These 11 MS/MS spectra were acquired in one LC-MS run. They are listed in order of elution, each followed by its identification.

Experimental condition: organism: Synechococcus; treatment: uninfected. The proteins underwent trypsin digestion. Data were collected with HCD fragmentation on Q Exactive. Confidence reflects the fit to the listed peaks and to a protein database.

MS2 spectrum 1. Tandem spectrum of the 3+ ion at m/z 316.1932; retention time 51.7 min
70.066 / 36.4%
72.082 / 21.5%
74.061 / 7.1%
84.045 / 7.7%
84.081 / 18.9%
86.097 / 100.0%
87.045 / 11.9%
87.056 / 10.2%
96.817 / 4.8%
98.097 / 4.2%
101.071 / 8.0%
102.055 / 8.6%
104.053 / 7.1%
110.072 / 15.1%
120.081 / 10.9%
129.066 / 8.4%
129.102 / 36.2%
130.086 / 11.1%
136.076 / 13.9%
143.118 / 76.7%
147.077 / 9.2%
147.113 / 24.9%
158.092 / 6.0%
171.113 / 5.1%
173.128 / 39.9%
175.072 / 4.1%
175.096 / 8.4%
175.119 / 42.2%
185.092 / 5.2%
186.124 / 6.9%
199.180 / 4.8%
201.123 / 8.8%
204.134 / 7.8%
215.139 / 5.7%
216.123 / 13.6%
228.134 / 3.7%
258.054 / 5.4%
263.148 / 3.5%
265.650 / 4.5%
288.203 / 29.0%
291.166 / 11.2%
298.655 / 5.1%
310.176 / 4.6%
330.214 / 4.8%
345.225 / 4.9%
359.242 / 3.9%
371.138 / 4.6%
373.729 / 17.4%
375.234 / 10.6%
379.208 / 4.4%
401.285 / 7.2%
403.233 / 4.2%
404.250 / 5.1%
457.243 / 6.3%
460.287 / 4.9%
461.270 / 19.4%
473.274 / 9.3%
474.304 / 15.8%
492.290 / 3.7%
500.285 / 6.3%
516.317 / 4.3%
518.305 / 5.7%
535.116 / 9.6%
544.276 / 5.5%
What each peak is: 72.08 = Imm-V; 74.06 = Imm-T; 84.08 = Imm-K-NH3; 86.10 = Imm-L/I; 158.09 = y1-NH3; 173.13 = a2; 175.12 = y1; 201.12 = b2; 228.13 = b5-H2O(2+); 330.21 = y6(2+); 373.73 = y7(2+); 375.23 = y3; 473.27 = b5; 474.30 = y4
Best candidate: SLSGKVTVR (prob. 99%)
Modifications: none
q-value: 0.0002
Order taken from the database: S1-L2, G4-K5, T7-V8

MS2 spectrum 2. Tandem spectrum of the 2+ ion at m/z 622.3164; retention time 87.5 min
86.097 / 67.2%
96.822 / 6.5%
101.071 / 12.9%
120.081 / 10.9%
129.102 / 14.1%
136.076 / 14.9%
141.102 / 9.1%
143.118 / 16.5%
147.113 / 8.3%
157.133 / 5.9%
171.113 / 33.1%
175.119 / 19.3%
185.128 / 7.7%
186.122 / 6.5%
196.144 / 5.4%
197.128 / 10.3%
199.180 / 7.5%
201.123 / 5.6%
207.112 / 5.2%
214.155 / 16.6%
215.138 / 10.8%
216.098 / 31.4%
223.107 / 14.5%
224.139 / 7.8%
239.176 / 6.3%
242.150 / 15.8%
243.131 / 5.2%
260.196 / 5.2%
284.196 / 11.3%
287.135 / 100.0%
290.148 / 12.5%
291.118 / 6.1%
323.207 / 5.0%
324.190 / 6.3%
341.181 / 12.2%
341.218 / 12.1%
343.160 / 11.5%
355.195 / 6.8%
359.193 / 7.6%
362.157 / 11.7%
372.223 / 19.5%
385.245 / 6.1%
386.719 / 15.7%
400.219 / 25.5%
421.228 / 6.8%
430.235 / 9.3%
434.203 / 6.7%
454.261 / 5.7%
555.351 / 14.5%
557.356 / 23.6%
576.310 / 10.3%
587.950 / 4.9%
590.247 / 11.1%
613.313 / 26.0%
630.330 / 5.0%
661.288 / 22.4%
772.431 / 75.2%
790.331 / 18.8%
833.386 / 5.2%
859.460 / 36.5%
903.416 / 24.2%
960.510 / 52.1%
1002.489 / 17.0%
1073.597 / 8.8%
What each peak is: 86.10 = Imm-L/I; 101.07 = a1; 175.12 = y1; 214.16 = a2; 224.14 = b2-H2O; 242.15 = b2; 290.15 = y2; 323.21 = b3-H2O; 324.19 = b3-NH3; 341.22 = b3; 590.25 = y5; 613.31 = precursor-H2O(2+); 661.29 = y6; 790.33 = y7; 903.42 = y8; 1002.49 = y9
Best candidate: QLVLEAGQDDR (prob. 99%)
Modifications: none
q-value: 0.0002
Order taken from the database: Q1-L2, G7-D9
Further peaks fit a co-eluting peptide: VAITSPVAQTTR, charge 2, m/z 622.35; its peaks: 171.11 = b2; 284.20 = b3; 385.25 = b4; 576.31 = y5; 772.43 = y7; 859.46 = y8; 960.51 = y9; 1073.60 = y10

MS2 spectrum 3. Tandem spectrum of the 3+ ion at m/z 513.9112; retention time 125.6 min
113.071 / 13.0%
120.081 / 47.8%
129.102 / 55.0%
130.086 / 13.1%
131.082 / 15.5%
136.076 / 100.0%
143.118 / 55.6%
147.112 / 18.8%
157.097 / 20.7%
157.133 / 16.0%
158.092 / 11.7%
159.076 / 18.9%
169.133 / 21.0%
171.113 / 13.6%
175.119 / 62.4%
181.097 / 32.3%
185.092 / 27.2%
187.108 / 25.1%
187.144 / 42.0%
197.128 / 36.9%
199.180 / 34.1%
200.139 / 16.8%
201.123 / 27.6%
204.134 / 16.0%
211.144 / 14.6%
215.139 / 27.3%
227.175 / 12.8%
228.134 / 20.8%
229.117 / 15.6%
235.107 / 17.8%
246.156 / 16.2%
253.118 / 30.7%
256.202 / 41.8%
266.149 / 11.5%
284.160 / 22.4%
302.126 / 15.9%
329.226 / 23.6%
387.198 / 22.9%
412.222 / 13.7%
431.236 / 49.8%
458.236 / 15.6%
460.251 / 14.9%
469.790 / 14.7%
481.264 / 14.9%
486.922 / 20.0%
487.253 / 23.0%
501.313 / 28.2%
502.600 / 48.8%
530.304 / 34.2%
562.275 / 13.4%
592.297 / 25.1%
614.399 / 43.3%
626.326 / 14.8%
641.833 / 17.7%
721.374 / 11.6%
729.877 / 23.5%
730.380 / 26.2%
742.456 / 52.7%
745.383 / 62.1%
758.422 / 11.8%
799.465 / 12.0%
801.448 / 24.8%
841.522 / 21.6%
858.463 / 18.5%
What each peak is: 136.08 = Imm-Y; 158.09 = y1-NH3; 175.12 = y1; 431.24 = y4; 530.30 = y5; 758.42 = y7
Best candidate: C(cam)YEETVDIVAANR (prob. 90%)
Modifications: carbamidomethylation on C1
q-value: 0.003
Order taken from the database: C1-V6, D7-I8, A10-N12

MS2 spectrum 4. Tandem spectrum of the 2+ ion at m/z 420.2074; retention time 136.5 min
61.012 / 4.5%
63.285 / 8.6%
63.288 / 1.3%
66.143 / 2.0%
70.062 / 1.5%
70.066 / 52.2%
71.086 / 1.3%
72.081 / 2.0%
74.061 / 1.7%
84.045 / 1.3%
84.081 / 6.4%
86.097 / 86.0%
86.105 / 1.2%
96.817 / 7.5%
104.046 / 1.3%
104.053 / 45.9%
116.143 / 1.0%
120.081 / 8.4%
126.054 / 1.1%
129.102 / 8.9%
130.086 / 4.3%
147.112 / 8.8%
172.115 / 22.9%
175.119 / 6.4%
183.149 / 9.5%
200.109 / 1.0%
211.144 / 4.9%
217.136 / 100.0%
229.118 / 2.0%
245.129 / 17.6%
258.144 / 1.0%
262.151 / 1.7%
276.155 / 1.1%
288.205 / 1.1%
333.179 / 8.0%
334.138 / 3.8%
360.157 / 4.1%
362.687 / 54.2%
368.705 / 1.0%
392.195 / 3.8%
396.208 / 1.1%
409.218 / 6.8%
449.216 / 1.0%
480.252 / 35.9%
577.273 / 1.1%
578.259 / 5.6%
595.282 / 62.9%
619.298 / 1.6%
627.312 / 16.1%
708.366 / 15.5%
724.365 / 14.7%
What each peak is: 86.10 = Imm-L/I; 104.05 = Imm-M; 120.08 = Imm-F; 175.12 = y1; 217.14 = a2; 229.12 = LD internal; 245.13 = b2; 262.15 = y2; 334.14 = DAF internal; 360.16 = b3; 392.20 = y3-NH3; 409.22 = y3; 480.25 = y4; 577.27 = y5-H2O; 578.26 = b5; 595.28 = y5; 708.37 = y6
Best candidate: MLDAFSR (prob. 99%)
Modifications: none
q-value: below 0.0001
Order taken from the database: none

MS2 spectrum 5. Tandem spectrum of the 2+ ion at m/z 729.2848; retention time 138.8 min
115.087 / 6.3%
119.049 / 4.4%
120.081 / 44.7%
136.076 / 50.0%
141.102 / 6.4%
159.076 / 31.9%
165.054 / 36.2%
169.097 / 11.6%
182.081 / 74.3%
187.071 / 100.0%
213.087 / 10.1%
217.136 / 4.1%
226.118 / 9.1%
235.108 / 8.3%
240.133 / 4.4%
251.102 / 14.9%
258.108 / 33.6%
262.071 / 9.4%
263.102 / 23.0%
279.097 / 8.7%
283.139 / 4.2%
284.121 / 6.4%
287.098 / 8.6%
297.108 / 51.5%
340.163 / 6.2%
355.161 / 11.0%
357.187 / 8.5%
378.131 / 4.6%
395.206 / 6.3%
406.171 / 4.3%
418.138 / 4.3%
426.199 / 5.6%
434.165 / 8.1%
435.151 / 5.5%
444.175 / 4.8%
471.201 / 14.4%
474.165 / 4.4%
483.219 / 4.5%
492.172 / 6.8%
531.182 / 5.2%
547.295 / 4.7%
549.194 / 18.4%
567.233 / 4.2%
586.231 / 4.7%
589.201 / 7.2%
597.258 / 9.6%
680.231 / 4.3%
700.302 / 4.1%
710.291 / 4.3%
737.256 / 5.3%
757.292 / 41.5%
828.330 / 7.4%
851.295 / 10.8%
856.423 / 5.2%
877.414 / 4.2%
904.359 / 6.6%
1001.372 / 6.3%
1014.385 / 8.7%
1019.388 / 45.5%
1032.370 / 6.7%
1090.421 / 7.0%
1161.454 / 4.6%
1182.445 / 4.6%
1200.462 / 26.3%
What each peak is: 120.08 = Imm-F; 136.08 = Imm-Y; 141.10 = AP-CO internal; 159.08 = a2; 169.10 = AP internal; 182.08 = y1; 187.07 = b2; 226.12 = PAG internal; 235.11 = DF-CO internal; 240.13 = AAP internal; 258.11 = b3; 263.10 = DF internal; 279.10 = y2-H2O; 283.14 = PAGG internal; 287.10 = GGGD internal; 297.11 = y2; 340.16 = PAGGG internal; 355.16 = b4; 378.13 = DFD internal; 426.20 = b5; 435.15 = GDFD internal; 444.18 = y3; 471.20 = PAGGGM internal; 483.22 = b6; 597.26 = b8; 710.29 = b9-H2O; 1014.39 = b13; 1032.37 = y11; 1161.45 = b14; 1182.45 = y13-H2O; 1200.46 = y13
Best candidate: DAAPAGGGMGGGDFDY (prob. 99%)
Modifications: none
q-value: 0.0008
Order taken from the database: D1-A2, M9-D13

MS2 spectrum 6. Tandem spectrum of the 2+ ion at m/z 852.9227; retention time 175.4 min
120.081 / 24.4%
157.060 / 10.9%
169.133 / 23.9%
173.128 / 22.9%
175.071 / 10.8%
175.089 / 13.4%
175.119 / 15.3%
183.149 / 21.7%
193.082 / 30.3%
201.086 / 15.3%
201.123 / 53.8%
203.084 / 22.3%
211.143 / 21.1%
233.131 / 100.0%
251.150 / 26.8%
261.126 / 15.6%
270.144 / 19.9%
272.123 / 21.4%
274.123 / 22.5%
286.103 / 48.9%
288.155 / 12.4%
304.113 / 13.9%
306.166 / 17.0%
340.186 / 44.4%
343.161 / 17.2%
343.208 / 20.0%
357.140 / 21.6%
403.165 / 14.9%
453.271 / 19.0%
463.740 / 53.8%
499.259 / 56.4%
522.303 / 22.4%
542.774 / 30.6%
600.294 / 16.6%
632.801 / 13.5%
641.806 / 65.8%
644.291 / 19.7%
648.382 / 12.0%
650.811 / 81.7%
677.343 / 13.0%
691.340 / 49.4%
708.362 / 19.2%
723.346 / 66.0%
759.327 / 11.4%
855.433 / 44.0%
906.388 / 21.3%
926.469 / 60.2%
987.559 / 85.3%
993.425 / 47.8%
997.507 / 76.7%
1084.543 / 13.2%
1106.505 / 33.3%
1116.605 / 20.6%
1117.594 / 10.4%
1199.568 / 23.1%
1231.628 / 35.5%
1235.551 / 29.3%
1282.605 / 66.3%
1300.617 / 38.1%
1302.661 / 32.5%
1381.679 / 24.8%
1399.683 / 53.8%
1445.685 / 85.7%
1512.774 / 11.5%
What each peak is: 120.08 = Imm-F; 175.09 = a2; 175.12 = y1; 203.08 = b2; 274.12 = b3; 403.17 = b4; 648.38 = y5; 987.56 = y8; 1116.61 = y9; 1231.63 = y10; 1302.66 = y11
Best candidate: MAAEADEPLELNFVR (prob. 90%)
Modifications: none
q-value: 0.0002
Order taken from the database: M1-A2, P8-E10, L11-V14

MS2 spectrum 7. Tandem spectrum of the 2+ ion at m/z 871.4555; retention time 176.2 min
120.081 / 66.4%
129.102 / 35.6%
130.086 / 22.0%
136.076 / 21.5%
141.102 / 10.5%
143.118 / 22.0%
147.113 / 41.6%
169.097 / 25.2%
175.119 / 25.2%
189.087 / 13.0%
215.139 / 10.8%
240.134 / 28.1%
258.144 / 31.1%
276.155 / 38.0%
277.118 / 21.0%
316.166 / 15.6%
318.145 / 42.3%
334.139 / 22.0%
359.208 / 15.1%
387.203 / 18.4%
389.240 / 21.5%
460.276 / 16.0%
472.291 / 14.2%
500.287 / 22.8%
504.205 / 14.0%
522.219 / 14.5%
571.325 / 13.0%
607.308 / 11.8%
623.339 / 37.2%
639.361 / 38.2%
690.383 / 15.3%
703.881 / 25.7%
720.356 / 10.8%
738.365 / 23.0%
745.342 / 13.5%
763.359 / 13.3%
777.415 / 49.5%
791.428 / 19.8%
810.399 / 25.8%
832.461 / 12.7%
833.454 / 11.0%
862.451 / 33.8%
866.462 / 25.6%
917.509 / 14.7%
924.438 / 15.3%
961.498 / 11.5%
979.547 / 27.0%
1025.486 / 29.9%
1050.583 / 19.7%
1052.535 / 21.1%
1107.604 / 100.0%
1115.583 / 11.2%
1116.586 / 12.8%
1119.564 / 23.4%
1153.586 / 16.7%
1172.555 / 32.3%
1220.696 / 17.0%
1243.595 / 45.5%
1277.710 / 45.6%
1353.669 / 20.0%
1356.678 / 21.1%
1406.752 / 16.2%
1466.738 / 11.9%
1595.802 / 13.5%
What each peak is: 120.08 = Imm-F; 129.10 = y1-H2O; 130.09 = y1-NH3; 136.08 = Imm-Y; 147.11 = y1; 189.09 = b2; 258.14 = y2-H2O; 276.16 = y2; 277.12 = FE internal; 318.15 = b3-H2O; 334.14 = FEG internal; 389.24 = y3; 460.28 = y4; 504.21 = b5-H2O; 522.22 = b5; 623.34 = y5; 639.36 = y12(2+); 703.88 = y13(2+); 720.36 = y6-H2O; 738.37 = y6; 763.36 = b8; 777.42 = y14(2+); 862.45 = precursor-H2O(2+); 866.46 = y7; 979.55 = y8; 1050.58 = y9; 1107.60 = y10; 1119.56 = b11; 1220.70 = y11; 1277.71 = y12; 1353.67 = b13; 1406.75 = y13; 1595.80 = b15
Best candidate: STFEGLGALKDYALEK (prob. 99%)
Modifications: none
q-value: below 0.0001
Order taken from the database: S1-T2

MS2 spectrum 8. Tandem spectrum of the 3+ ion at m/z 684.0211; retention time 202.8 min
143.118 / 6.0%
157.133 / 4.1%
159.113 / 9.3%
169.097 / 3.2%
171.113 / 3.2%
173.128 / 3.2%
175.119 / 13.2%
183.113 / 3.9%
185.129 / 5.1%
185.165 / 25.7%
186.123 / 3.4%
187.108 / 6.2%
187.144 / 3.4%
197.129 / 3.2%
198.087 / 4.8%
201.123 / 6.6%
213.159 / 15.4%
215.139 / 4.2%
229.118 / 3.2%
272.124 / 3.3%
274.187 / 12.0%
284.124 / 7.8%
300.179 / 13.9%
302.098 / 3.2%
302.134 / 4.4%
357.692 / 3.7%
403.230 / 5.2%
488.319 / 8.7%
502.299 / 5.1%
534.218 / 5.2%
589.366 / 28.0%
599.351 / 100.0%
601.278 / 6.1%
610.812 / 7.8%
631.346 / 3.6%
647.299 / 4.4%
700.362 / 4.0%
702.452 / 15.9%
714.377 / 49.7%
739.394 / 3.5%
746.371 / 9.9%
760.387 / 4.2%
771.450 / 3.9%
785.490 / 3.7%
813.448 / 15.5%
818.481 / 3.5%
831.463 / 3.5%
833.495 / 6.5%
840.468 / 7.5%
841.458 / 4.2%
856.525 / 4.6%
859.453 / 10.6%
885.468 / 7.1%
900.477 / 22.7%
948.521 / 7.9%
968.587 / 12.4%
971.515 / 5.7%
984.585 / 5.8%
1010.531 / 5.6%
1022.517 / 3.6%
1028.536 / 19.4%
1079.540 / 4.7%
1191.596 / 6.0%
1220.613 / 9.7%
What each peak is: 159.11 = SV-CO internal; 169.10 = SV-H2O internal; 175.12 = y1; 185.17 = a2; 187.11 = SV internal; 197.13 = PV internal; 201.12 = DL-CO internal; 213.16 = b2; 229.12 = DL internal; 272.12 = DGV internal; 274.19 = y2; 284.12 = SVD-H2O internal; 300.18 = y5(2+); 302.13 = SVD internal; 357.69 = y6(2+); 403.23 = y3; 502.30 = y4; 599.35 = y5; 631.35 = b6; 714.38 = y6; 746.37 = b7; 813.45 = y7; 831.46 = a8; 859.45 = b8; 900.48 = y8; 971.52 = y9; 1010.53 = y10-H2O; 1022.52 = b9; 1028.54 = y10; 1079.54 = b10; 1191.60 = y11
Best candidate: VLFDGVDLYGASVDPVEVR (prob. 99%)
Modifications: none
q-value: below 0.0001
Order taken from the database: V1-L2, F3-V6

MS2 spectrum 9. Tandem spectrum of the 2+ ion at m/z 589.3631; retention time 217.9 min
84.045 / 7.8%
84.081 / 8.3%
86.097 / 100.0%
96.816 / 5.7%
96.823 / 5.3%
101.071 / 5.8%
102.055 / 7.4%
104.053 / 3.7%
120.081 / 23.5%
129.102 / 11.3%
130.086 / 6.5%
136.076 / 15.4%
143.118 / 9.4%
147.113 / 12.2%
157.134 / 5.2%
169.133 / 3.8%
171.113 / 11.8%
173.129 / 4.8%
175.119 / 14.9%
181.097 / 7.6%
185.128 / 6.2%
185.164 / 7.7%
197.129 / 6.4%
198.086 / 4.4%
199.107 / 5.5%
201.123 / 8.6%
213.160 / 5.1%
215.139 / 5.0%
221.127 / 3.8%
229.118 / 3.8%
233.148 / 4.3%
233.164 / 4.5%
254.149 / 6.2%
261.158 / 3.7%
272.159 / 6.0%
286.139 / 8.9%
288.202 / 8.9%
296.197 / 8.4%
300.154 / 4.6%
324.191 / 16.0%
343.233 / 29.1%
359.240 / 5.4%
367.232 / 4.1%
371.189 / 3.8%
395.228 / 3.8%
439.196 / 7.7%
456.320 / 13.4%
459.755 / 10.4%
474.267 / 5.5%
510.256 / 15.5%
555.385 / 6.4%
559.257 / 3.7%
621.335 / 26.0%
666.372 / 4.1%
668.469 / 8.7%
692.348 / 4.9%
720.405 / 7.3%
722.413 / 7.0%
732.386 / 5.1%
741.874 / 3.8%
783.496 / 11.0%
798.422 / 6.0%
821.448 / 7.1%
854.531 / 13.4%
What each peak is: 84.05 = a1; 84.08 = Imm-K-NH3; 86.10 = Imm-L/I; 101.07 = Imm-Q; 129.10 = y1-H2O; 130.09 = y1-NH3; 143.12 = VA-CO internal; 147.11 = y1; 171.11 = VA internal; 185.16 = LV-CO internal; 197.13 = a2; 201.12 = DL-CO internal; 213.16 = LV internal; 229.12 = DL internal; 286.14 = VAD internal; 296.20 = a3; 300.15 = ADL internal; 324.19 = b3; 343.23 = y3; 367.23 = a4; 395.23 = b4; 456.32 = y4; 510.26 = b5; 555.39 = y5; 668.47 = y6; 722.41 = b7; 783.50 = y7; 854.53 = y8
Best candidate: (pyro)-QLVADLVLPVK (prob. 99%)
Modifications: cyclisation to pyroglutamate on the N-terminus
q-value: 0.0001
Order taken from the database: Q1-V3, P9-V10

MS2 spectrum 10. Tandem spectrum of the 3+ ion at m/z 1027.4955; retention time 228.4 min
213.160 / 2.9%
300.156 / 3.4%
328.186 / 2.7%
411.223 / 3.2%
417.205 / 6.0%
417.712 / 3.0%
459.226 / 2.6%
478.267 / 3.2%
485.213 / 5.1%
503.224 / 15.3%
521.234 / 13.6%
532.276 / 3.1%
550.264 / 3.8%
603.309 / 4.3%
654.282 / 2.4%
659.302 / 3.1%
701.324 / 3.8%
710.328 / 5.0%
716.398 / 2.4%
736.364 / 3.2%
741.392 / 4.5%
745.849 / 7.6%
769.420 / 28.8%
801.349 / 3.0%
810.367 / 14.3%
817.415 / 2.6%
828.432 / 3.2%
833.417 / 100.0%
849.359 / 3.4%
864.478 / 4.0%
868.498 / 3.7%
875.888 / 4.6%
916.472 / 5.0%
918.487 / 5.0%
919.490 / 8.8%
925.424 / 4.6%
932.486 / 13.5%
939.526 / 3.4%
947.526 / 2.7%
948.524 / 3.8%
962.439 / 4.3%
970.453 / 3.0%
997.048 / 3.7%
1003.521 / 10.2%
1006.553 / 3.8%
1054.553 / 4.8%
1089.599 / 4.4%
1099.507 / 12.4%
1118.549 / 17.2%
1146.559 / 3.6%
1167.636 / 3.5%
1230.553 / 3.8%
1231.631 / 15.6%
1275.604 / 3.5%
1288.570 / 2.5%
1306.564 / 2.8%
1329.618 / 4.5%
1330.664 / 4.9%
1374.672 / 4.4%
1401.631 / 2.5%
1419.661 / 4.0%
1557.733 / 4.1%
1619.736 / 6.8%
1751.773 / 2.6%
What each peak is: 213.16 = VI internal; 300.16 = IDA internal; 328.19 = VID internal; 459.23 = MVID internal; 503.22 = b6-H2O; 521.23 = b6; 550.26 = y4; 659.30 = PSVEM(ox)V internal; 736.36 = y6; 769.42 = y7-CH4SO; 833.42 = y7; 849.36 = b9; 932.49 = y8; 939.53 = y9-CH4SO; 962.44 = b10; 1003.52 = y9; 1054.55 = y10-CH4SO; 1118.55 = y10; 1167.64 = y11-CH4SO; 1231.63 = y11; 1288.57 = b13-H2O; 1306.56 = b13; 1419.66 = b14; 1619.74 = b16
Best candidate: GTSFGAPC(cam)ALENTLAEMVIDAVPSVEM(ox)VR (prob. 90%)
Modifications: carbamidomethylation on C8 and oxidation on M27
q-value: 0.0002
Order taken from the database: G1-A6, P7-A9, E11-T13, A15-E16, M17-V18, S24-V25, E26-R29

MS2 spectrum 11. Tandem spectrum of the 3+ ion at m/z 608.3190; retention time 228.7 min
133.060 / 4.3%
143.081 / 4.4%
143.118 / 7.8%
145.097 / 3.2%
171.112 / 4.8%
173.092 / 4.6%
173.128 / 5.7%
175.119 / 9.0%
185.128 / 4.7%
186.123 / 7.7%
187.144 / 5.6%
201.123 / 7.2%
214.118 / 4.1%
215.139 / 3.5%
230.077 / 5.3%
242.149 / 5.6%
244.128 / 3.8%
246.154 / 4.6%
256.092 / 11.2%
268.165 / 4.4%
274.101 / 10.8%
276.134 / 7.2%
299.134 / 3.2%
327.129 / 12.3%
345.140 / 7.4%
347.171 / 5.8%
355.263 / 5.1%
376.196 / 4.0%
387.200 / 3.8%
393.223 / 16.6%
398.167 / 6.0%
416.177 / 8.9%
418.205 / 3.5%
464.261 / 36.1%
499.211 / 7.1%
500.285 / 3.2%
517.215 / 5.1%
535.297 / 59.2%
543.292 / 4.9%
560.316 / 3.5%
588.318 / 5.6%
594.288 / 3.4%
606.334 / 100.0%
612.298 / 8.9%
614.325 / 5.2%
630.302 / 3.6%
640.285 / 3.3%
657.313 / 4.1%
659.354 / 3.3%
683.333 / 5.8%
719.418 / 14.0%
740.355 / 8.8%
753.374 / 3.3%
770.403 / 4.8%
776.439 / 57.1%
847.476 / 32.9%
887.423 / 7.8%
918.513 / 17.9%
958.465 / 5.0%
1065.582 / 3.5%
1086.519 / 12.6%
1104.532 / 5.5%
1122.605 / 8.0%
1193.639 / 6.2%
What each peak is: 143.08 = AA internal; 143.12 = GI-CO internal; 145.10 = TA-CO internal; 171.11 = GI internal; 173.09 = TA internal; 175.12 = y1; 185.13 = IA internal; 187.14 = TI-CO internal; 214.12 = AAA internal; 215.14 = TI internal; 242.15 = IAG internal; 244.13 = TAA internal; 246.15 = y2; 256.09 = b3-H2O; 274.10 = b3; 276.13 = AGF internal; 327.13 = b4-H2O; 345.14 = b4; 347.17 = AGFA internal; 376.20 = y3-NH3; 393.22 = y3; 398.17 = b5-H2O; 416.18 = b5; 464.26 = y4; 499.21 = b6-H2O; 535.30 = y5; 606.33 = y6; 612.30 = b7-H2O; 630.30 = b7; 683.33 = b8-H2O; 719.42 = y7; 740.36 = b9-H2O; 776.44 = y8; 847.48 = y9; 887.42 = b10-H2O; 918.51 = y10; 958.47 = b11-H2O; 1065.58 = y11; 1086.52 = b13-H2O; 1104.53 = b13; 1122.61 = y12; 1193.64 = y13
Best candidate: GDTAATIAGFAAGIAAAFAR (prob. 99%)
Modifications: none
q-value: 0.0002
Order taken from the database: G1-T3, T6-I7